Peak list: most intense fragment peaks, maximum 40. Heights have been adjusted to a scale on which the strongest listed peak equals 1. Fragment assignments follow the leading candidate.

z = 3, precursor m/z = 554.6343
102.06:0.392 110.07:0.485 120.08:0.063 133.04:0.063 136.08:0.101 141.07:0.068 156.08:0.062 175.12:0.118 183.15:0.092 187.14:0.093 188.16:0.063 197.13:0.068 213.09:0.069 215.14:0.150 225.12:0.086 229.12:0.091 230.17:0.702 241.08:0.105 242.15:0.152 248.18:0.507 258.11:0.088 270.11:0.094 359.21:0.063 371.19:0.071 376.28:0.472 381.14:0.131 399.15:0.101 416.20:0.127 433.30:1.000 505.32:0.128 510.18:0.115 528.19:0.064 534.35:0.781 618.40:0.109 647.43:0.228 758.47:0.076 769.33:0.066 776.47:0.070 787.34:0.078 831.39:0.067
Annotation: 376.28 [y(1)+ +K(+229.16)]; 433.30 [y(2)+ +G]; 534.35 [y(3)+ +T]; 647.43 [y(4)+ +L]; 776.47 [y(5)+ +E]; 242.15 [b(2)+ +IQ]; 371.19 [b(3)+ +E]; 787.34 [b(7)+]; 758.47 [y(5)-H2O+]; 225.12 [b(2)-NH3+]; 769.33 [b(7)-H2O+]; 187.14 [int(LT-CO)]; 197.13 [int(LT-H2O)]; 215.14 [int(LT)]; 229.12 [int(EV)]; 258.11 [int(QE)]; 102.06 [imm(E)]; 230.17 [whole tag]
Top hit: IQEEGTEVELTGK(+229.16)
ID confidence: near certain, 99%
Other possibilities: none in contention
Precursor mass error: +5.3 ppm | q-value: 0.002 | Organism: Bos taurus | Order not shown by the fragments: I1-Q2, E4-E7

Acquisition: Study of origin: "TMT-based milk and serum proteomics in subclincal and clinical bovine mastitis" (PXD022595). Taxon: Bos taurus. Sample conditions: material: serum. The proteins underwent trypsin digestion. Spectrometer: Q Exactive.